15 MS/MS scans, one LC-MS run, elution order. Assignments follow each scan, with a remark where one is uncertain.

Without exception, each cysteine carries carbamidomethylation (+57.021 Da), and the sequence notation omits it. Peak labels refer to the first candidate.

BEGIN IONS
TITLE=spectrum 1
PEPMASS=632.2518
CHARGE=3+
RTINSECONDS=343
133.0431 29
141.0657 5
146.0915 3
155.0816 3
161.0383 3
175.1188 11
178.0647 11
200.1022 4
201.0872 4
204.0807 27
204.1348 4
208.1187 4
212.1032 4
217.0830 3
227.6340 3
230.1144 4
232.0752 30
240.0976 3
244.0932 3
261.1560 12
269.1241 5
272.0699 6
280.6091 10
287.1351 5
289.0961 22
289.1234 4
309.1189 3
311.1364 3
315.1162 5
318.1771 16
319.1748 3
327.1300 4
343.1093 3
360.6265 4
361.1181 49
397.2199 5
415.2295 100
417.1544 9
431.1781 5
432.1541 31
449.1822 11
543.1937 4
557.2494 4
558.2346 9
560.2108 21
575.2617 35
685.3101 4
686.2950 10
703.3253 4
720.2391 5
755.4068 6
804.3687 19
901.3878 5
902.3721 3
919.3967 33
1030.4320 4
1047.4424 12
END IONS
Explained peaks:
415.23 → y5+
361.12 → b3+
575.26 → y6+
919.40 → y9+
432.15 → b4+
232.08 → b2+
133.04 → a1+
204.08 → a2+
289.10 → QC internal
560.21 → b5+
804.37 → y8+
318.18 → y4+
261.16 → y3+
686.30 → y7-NH3+
417.15 → QCQ internal
558.23 → y6-NH3+
269.12 → PGGG internal
901.39 → y9-H2O+
720.24 → b6+
201.09 → AE internal
1030.43 → y10-NH3+
230.11 → TQ internal
208.12 → y5++
200.10 → AQ internal
204.13 → y2+
703.33 → y7+
212.10 → PGG internal
902.37 → y9-NH3+
343.11 → b3-H2O+
155.08 → PG internal
217.08 → DT internal
244.09 → QD internal
Peptide: CAEAQCQQDTQCPGGGK (0.99)
Intensity explained: 79%
Source protein: OmpA family protein (MXAN_5152, Q1D218)
Species: Myxococcus xanthus
Order not fixed by the main ion series: C1-A2, G16-K17

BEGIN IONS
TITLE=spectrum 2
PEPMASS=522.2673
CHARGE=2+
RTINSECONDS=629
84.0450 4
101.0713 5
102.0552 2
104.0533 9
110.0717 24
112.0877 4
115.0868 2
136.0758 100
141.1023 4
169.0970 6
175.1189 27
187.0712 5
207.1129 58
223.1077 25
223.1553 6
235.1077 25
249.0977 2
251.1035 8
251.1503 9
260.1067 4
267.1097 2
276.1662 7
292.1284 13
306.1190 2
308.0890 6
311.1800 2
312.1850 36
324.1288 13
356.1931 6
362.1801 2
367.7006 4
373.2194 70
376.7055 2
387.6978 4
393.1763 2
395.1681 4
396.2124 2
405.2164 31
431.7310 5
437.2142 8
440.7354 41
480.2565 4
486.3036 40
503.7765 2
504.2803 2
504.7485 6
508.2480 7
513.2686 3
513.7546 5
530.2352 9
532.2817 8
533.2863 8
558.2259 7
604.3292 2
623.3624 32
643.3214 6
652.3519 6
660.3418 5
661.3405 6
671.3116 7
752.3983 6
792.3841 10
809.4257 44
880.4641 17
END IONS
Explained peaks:
136.08 → Y immonium
373.22 → y3+
207.11 → a2+
809.43 → y7+
440.74 → y8++
486.30 → y4+
312.19 → y5++
623.36 → y5+
405.22 → y7++
175.12 → y1+
235.11 → b2+
110.07 → H immonium
880.46 → y8+
324.13 → GEH internal
292.13 → b3+
530.24 → a5+
251.15 → HL internal
437.21 → GEHL internal
558.23 → b5+
671.31 → b6+
276.17 → y2+
223.16 → HL-CO internal
356.19 → y3-NH3+
643.32 → a6+
752.40 → y6+
513.75 → precursor-NH3++
431.73 → y8-H2O++
187.07 → GE internal
84.05 → E-H2O immonium
395.17 → AGEH internal
112.09 → R-NH3 immonium
367.70 → y6-H2O++
376.71 → y6++
102.06 → E immonium
396.21 → y7-H2O++
306.12 → GEH-H2O internal
249.10 → EH-H2O internal
267.11 → EH internal
Peptide: YAGEHLPTR (0.50) or YAGEHIPTR (0.50)
Leucine and isoleucine cannot be told apart here.

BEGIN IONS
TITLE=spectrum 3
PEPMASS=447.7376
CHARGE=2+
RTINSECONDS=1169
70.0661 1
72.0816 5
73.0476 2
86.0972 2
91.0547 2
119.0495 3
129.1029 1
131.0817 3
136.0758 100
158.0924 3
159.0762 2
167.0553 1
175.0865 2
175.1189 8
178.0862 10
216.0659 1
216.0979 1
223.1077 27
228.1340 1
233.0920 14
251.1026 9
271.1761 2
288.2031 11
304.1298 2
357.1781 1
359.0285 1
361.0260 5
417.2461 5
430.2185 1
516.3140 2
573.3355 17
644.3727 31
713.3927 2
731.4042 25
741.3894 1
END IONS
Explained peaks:
136.08 → Y immonium
644.37 → y6+
223.11 → a2+
731.40 → y7+
573.34 → y5+
233.09 → b2-H2O+
288.20 → y2+
251.10 → b2+
175.12 → y1+
72.08 → V immonium
417.25 → y3+
131.08 → SA-CO internal
158.09 → y1-NH3+
271.18 → y2-NH3+
304.13 → b3-H2O+
86.10 → L/I immonium
516.31 → y4+
159.08 → SA internal
713.39 → y7-H2O+
357.18 → AGVE internal
228.13 → AGV internal
216.10 → SAG internal
Peptide: YSAGVELR (0.99)
Intensity explained: 90%
Source protein: Uncharacterized protein (MXAN_6751, Q1CXK5)
Species: Myxococcus xanthus
Order not fixed by the main ion series: none

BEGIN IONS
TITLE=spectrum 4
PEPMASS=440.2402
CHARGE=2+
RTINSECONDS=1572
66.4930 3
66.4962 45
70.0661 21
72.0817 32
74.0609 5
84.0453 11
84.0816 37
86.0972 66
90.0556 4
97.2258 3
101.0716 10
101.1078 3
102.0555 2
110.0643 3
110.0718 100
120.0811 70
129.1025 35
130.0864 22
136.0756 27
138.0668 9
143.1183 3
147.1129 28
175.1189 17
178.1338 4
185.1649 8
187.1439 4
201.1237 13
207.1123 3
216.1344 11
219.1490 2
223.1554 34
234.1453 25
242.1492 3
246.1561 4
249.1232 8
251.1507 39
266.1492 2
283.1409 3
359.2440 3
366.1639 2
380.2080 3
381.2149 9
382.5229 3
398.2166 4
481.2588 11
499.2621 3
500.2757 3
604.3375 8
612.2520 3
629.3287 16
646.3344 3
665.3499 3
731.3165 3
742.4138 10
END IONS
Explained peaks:
110.07 → H immonium
120.08 → F immonium
86.10 → L/I immonium
251.15 → b2+
84.08 → K-NH3 immonium
129.10 → y1-H2O+
223.16 → a2+
147.11 → y1+
234.15 → y2+
130.09 → y1-NH3+
629.33 → y5+
481.26 → b4-H2O+
216.13 → y2-H2O+
742.41 → y6+
381.21 → y3+
249.12 → FT internal
74.06 → T immonium
398.22 → b3+
499.26 → b4+
101.11 → K immonium
646.33 → b5+
380.21 → b3-H2O+
Peptide: HLFTFSK (0.99)
Intensity explained: 67%
Source protein: Large ribosomal subunit protein bL35 (rpmI, Q1D6E2)
Species: Myxococcus xanthus
Order not fixed by the main ion series: none

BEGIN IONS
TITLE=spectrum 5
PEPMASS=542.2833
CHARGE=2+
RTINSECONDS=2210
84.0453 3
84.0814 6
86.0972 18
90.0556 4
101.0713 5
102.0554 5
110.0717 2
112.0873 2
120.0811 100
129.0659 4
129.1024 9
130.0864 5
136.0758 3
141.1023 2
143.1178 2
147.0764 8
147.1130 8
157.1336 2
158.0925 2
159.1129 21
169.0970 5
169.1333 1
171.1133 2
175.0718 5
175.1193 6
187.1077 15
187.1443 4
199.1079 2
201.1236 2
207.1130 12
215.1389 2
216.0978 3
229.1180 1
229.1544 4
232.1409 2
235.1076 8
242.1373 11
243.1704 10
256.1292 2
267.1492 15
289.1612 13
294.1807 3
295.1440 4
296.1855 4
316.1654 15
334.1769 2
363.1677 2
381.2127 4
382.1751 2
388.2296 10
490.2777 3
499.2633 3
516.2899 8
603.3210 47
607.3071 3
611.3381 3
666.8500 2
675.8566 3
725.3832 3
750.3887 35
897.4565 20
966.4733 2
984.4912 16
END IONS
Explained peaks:
120.08 → F immonium
603.32 → y6+
750.39 → y7+
159.11 → a2+
897.46 → y8+
984.49 → y9+
267.15 → FF-CO internal
316.17 → b3-H2O+
187.11 → b2+
289.16 → y3+
207.11 → SF-CO internal
388.23 → y4+
516.29 → y5+
235.11 → SF internal
175.12 → y1+
101.07 → Q immonium
169.10 → b2-H2O+
295.14 → FF internal
84.05 → Q-NH3 immonium
499.26 → y5-NH3+
216.10 → SQ internal
334.18 → b3+
966.47 → y9-H2O+
232.14 → y2+
158.09 → y1-NH3+
112.09 → R-NH3 immonium
382.18 → SFF internal
363.17 → FSQ internal
Peptide: VSFFSQVGGR (0.99)
Intensity explained: 72%
Source protein: Alpha-amylase (MXAN_5374, Q1D1E9)
Species: Myxococcus xanthus
Order not fixed by the main ion series: none

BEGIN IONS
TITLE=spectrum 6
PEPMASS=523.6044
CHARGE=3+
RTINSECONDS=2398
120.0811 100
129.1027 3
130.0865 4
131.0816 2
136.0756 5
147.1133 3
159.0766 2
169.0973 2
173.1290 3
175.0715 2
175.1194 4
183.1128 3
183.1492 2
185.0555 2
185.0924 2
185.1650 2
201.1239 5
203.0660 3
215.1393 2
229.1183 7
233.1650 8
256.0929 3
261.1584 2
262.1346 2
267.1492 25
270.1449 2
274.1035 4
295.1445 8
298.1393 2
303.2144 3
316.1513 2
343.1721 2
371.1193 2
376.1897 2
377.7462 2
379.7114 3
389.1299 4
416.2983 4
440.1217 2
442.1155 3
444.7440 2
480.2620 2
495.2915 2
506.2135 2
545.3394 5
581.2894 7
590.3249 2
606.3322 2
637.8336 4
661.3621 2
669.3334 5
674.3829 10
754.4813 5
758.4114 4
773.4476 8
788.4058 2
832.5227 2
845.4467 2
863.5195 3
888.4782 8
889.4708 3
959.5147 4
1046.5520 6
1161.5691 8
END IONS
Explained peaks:
120.08 → F immonium
267.15 → a2+
674.38 → y5+
233.17 → FI-CO internal
295.14 → b2+
1161.57 → y10+
888.48 → y7+
773.45 → y6+
581.29 → y10++
229.12 → ID internal
1046.55 → y9+
545.34 → y4+
201.12 → ID-CO internal
637.83 → y11++
130.09 → y1-NH3+
416.30 → y3+
389.13 → DSAD internal
274.10 → DSA internal
959.51 → y8+
129.10 → y1-H2O+
256.09 → DSA-H2O internal
203.07 → DS internal
147.11 → y1+
303.21 → y2+
480.26 → y8++
261.16 → FI internal
444.74 → y7++
159.08 → SA internal
175.07 → DS-CO internal
316.15 → IDS internal
185.06 → DS-H2O internal
376.19 → FID internal
298.14 → IDS-H2O internal
131.08 → SA-CO internal
Peptide: FFIDSADVEEIRK (0.99)
Intensity explained: 77%
Source protein: Probable transaldolase (tal, Q1CZW4)
Species: Myxococcus xanthus
Order not fixed by the main ion series: none

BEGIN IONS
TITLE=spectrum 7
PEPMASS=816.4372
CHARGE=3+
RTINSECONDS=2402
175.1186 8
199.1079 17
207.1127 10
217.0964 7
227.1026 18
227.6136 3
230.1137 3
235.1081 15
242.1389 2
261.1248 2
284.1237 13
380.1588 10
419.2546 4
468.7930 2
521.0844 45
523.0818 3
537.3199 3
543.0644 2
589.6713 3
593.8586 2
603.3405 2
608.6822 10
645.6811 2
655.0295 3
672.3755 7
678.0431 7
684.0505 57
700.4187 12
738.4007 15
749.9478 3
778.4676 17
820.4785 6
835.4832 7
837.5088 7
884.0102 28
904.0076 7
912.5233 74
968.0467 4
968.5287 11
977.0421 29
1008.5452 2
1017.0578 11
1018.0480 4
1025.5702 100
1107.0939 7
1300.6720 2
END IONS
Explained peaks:
1025.57 → y19++
912.52 → y17++
684.05 → y19+++
977.04 → y18++
884.01 → y16++
227.10 → PE internal
199.11 → PE-CO internal
778.47 → y14++
235.11 → b2+
738.40 → y20+++
284.12 → PEG internal
700.42 → y12++
968.53 → y18-NH3++
1017.06 → y19-NH3++
207.11 → a2+
380.16 → b3-H2O+
175.12 → y1+
837.51 → y7+
217.10 → b2-H2O+
1107.09 → y20++
835.48 → y15++
904.01 → y17-NH3++
820.48 → y7-NH3+
968.05 → y18-H2O++
419.25 → y7++
749.95 → y13++
537.32 → y9++
468.79 → y8++
593.86 → y10++
261.12 → YP internal
Peptide: FSYPEGPNGVNVLHVPVNRPVR (0.99)
Intensity explained: 83%
Source protein: cytochrome-c oxidase (coxB, Q1CZF2)
Species: Myxococcus xanthus
Order not fixed by the main ion series: F1-S2, N11-V12, P16-V21

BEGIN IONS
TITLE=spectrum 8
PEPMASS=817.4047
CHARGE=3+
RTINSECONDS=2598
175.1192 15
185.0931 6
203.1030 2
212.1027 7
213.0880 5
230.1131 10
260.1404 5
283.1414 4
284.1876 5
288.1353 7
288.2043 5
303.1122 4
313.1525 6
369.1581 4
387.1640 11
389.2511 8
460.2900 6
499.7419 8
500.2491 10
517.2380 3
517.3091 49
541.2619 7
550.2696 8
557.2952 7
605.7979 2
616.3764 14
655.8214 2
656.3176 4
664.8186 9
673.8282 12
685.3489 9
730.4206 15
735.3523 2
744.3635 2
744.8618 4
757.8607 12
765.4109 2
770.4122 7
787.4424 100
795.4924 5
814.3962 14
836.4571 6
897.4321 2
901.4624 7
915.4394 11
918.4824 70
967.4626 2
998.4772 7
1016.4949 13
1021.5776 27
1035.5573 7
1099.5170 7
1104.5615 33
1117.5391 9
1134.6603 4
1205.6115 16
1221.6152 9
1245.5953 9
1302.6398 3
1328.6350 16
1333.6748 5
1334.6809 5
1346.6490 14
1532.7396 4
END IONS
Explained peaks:
787.44 → y8+
918.48 → y9+
517.31 → y5+
1104.56 → y10+
1205.61 → y11+
1328.64 → b12-H2O+
175.12 → y1+
730.42 → y7+
1346.65 → b12+
814.40 → b7+
616.38 → y6+
1016.49 → b9+
757.86 → b13-H2O++
673.83 → b12++
915.44 → b8+
230.11 → TQ internal
685.35 → b6+
1245.60 → b11+
664.82 → b12-H2O++
1117.54 → b10+
389.25 → y3+
499.74 → b9-H2O++
550.27 → b10-H2O++
998.48 → b9-H2O+
770.41 → y8-NH3+
212.10 → TQ-H2O internal
288.14 → TW internal
557.30 → b5+
1099.52 → b10-H2O+
901.46 → y9-NH3+
185.09 → TT-H2O internal
460.29 → y4+
1334.68 → y12+ isotope
260.14 → TW-CO internal
1333.67 → y12+
288.20 → y2+
1532.74 → b13+
303.11 → MGN internal
517.24 → TQTW internal
967.46 → b17++
203.10 → TT internal
897.43 → b8-H2O+
Peptide: KGEELQETTTQTWMGNVGATLR (0.99)
Intensity explained: 81%
Source protein: Outer membrane protein beta-barrel domain-containing protein (MXAN_4025, Q1D569)
Species: Myxococcus xanthus
Order not fixed by the main ion series: K1-L5

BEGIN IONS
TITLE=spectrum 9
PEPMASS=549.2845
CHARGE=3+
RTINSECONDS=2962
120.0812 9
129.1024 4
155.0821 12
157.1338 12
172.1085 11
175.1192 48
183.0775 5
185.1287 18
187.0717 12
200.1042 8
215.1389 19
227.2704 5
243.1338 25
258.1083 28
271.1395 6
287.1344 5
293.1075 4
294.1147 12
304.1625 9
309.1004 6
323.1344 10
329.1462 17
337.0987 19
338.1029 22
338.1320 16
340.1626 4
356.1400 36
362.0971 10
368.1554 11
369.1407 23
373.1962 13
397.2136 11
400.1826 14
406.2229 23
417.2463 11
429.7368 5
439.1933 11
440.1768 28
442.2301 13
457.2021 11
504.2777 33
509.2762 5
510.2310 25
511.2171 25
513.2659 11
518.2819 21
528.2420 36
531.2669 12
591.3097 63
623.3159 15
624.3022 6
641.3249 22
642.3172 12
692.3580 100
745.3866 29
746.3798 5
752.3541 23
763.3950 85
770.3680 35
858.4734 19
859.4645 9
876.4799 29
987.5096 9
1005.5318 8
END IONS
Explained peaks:
692.36 → y6+
763.40 → y7+
591.31 → y5+
175.12 → y1+
528.24 → b6+
770.37 → b8+
504.28 → y4+
876.48 → y8+
745.39 → y7-H2O+
440.18 → b5-NH3+
258.11 → AAD internal
511.22 → b6-NH3+
510.23 → b6-H2O+
243.13 → LE internal
369.14 → b4-NH3+
752.35 → b8-H2O+
641.32 → b7+
858.47 → y8-H2O+
215.14 → LE-CO internal
185.13 → AL internal
329.15 → AADA internal
623.32 → b7-H2O+
373.20 → y7-H2O++
157.13 → AL-CO internal
187.07 → AD internal
439.19 → b5-H2O+
417.25 → y3+
457.20 → b5+
172.11 → a2+
368.16 → b4-H2O+
987.51 → y9-H2O+
304.16 → y2+
200.10 → b2+
271.14 → b3+
624.30 → b7-NH3+
429.74 → y8-H2O++
287.13 → y2-NH3+
183.08 → b2-NH3+
Peptide: QAADAALELATSSLER (0.99)
Intensity explained: 74%
Source protein: Efflux transporter, RND family, MFP subunit (MXAN_2968, Q1D846)
Species: Myxococcus xanthus
Order not fixed by the main ion series: Q1-A2, D4-A5

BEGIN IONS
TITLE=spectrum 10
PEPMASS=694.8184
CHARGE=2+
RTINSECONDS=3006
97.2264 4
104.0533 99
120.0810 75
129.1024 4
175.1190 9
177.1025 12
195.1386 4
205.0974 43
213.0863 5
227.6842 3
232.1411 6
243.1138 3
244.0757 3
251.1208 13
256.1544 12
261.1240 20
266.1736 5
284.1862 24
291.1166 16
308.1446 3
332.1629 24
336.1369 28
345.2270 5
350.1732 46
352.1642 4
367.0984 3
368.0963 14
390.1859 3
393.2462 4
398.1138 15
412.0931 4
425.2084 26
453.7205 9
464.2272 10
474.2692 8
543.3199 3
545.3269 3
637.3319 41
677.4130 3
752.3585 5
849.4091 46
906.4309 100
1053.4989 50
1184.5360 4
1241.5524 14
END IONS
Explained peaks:
906.43 → y8+
104.05 → M immonium
120.08 → F immonium
1053.50 → y9+
849.41 → y7+
205.10 → b2+
637.33 → y5+
336.14 → b3+
425.21 → y7++
1241.55 → y11+
177.10 → a2+
453.72 → y8++
175.12 → y1+
474.27 → y4+
232.14 → y2+
752.36 → y6+
213.09 → PD internal
345.23 → y3+
1184.54 → y10+
308.14 → a3+
Peptide: FGMFGPDYELGR (0.99)
Intensity explained: 70%
Source protein: Uncharacterized protein (MXAN_6751, Q1CXK5)
Species: Myxococcus xanthus
Order not fixed by the main ion series: none

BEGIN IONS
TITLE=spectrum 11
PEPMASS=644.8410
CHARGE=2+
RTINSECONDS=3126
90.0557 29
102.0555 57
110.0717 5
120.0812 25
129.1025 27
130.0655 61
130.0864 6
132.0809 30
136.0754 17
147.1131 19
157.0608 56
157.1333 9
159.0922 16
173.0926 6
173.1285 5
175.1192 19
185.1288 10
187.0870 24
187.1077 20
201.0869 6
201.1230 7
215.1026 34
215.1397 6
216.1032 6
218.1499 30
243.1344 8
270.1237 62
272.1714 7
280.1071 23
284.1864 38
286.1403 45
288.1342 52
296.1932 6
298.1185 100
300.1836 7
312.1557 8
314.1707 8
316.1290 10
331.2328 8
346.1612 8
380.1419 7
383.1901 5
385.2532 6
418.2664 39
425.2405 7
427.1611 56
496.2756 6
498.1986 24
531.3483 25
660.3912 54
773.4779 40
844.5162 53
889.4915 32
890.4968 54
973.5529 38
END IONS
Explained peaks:
298.12 → b2-H2O+
102.06 → a1+
427.16 → b3-H2O+
660.39 → y6+
844.52 → y8+
288.13 → a2+
773.48 → y7+
418.27 → y4+
973.55 → y9+
218.15 → y2+
129.10 → y1-H2O+
531.35 → y5+
498.20 → b4-H2O+
147.11 → y1+
159.09 → W immonium
185.13 → AL internal
316.13 → b2+
157.13 → AL-CO internal
314.17 → EAL internal
243.13 → LE internal
331.23 → y3+
201.12 → y2-NH3+
130.09 → y1-NH3+
173.09 → EA-CO internal
201.09 → EA internal
215.14 → LE-CO internal
Peptide: EWEALELSLAK (0.99)
Intensity explained: 52%
Source protein: Transcriptional regulator MraZ (mraZ, Q1D0S0)
Species: Myxococcus xanthus
Order not fixed by the main ion series: E1-W2

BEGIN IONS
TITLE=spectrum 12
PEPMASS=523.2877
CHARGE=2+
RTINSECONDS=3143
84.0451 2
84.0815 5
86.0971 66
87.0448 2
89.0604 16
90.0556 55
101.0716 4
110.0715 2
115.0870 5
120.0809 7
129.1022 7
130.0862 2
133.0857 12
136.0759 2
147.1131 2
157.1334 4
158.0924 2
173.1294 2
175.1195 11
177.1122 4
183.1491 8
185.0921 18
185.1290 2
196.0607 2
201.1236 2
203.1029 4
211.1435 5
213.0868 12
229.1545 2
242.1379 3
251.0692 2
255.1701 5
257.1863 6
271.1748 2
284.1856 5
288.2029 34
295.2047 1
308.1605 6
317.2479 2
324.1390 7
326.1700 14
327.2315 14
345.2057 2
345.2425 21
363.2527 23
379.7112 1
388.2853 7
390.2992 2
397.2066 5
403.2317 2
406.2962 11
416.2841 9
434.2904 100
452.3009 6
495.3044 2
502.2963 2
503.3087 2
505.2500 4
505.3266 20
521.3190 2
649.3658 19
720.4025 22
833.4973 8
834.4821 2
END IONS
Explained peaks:
86.10 → L/I immonium
288.20 → y2+
720.40 → y6+
649.37 → y5+
185.09 → a2+
326.17 → b3+
213.09 → b2+
175.12 → y1+
833.50 → y7+
120.08 → F immonium
308.16 → b3-H2O+
397.21 → b4+
502.30 → y4+
158.09 → y1-NH3+
271.17 → y2-NH3+
403.23 → y3+
Peptide: DPLAFVDLR (0.99)
Intensity explained: 36%
Source protein: Uncharacterized protein (MXAN_2426, Q1D9M7)
Species: Myxococcus xanthus
Order not fixed by the main ion series: D1-P2

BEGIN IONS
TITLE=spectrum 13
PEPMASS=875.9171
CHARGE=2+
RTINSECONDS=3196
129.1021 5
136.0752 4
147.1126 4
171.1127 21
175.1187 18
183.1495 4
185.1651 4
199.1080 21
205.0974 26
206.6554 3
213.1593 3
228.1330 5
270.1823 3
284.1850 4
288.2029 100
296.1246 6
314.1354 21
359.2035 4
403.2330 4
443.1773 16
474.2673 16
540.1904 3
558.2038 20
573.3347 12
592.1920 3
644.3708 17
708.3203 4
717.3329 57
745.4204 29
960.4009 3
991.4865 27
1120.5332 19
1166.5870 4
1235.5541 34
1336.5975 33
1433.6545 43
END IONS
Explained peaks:
288.20 → y2+
717.33 → y13++
1433.65 → y13+
1235.55 → y11+
1336.60 → y12+
745.42 → y7+
991.49 → y9+
205.10 → b2+
171.11 → GL internal
199.11 → PT internal
314.14 → PTD internal
558.20 → PTDED internal
1120.53 → y10+
175.12 → y1+
644.37 → y6+
474.27 → y4+
443.18 → PTDE internal
573.33 → y5+
296.12 → PTD-H2O internal
403.23 → y3+
708.32 → y13-H2O++
Peptide: FGLPTDEDMTAVADLR (0.99)
Intensity explained: 91%
Source protein: Acetyltransferase, GNAT family (MXAN_6704, Q1CXQ2)
Species: Myxococcus xanthus
Order not fixed by the main ion series: F1-G2, D8-M9

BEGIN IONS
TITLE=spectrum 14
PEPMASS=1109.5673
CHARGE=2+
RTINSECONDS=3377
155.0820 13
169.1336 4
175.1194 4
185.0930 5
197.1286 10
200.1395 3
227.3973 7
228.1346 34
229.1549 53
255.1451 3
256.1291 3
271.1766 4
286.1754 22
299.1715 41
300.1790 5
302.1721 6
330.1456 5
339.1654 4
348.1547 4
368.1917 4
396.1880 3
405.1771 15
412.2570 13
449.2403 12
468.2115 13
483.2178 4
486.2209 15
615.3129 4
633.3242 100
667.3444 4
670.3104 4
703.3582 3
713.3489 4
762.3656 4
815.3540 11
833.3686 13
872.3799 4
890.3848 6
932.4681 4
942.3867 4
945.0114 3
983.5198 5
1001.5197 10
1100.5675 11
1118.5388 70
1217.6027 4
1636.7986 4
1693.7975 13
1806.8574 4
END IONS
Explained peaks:
633.32 → y6+
1118.54 → y11+
229.15 → y2+
299.17 → b3+
228.13 → NL internal
286.18 → y3+
486.22 → PSATE internal
405.18 → PSYG internal
155.08 → GP internal
449.24 → y4+
1100.57 → precursor-H2O++
1001.52 → b11+
197.13 → VP internal
302.17 → LST internal
330.15 → PSY-H2O internal
983.52 → b11-H2O+
185.09 → PS internal
1217.60 → y12+
762.37 → y7+
713.35 → b8-NH3+
271.18 → a3+
615.31 → y6-H2O+
348.15 → PSY internal
368.19 → b4-H2O+
169.13 → VP-CO internal
256.13 → PSA internal
200.14 → NL-CO internal
Peptide: ANLSTGSVSLAVPSATEPSYGPI (0.90)
Intensity explained: 77%
Source protein: Lipoprotein (MXAN_0283, Q1DFL0)
Species: Myxococcus xanthus
Order not fixed by the main ion series: A1-L3, S4-A11, P13-T16, P18-S19, P22-I23

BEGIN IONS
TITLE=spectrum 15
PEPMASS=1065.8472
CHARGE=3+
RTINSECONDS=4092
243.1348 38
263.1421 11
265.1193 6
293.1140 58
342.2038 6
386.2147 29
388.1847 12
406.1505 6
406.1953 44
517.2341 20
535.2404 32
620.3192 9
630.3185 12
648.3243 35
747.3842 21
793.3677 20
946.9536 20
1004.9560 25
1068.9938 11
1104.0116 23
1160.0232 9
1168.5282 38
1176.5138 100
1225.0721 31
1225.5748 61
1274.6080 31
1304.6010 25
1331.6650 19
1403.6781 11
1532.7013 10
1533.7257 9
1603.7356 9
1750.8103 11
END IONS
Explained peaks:
1176.51 → y10+
1225.57 → y22++ isotope
293.11 → YE internal
406.20 → b3+
243.13 → b2+
1168.53 → y21++
648.32 → b5+
535.24 → b4+
1225.07 → y22++
1274.61 → y23++
386.21 → y3+
1304.60 → y11+
1104.01 → y20++
747.38 → b6+
793.37 → y6+
517.23 → b4-H2O+
946.95 → y17++
630.32 → b5-H2O+
388.18 → b3-H2O+
1403.68 → y12+
1750.81 → y15+
1532.70 → y13+
1533.73 → y27++
1603.74 → y14+
1160.02 → y21-NH3++
342.20 → ELV internal
265.12 → YE-CO internal
Peptide: EIYELVLEAQDAAFAEVKPGNDFMEPNR (0.99)
Intensity explained: 90%
Source protein: Xaa-Pro aminopeptidase (pepP, Q1DAR8)
Species: Myxococcus xanthus
Order not fixed by the main ion series: A9-D11, P19-D22, F23-E25, P26-R28

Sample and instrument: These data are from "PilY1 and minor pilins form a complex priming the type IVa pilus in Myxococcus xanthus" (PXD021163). Organism of origin: Myxococcus xanthus DK 1622. Experimental condition: strain: DK1622 derivative. Proteins were proteolysed with trypsin. The instrument in this experiment was Q Exactive.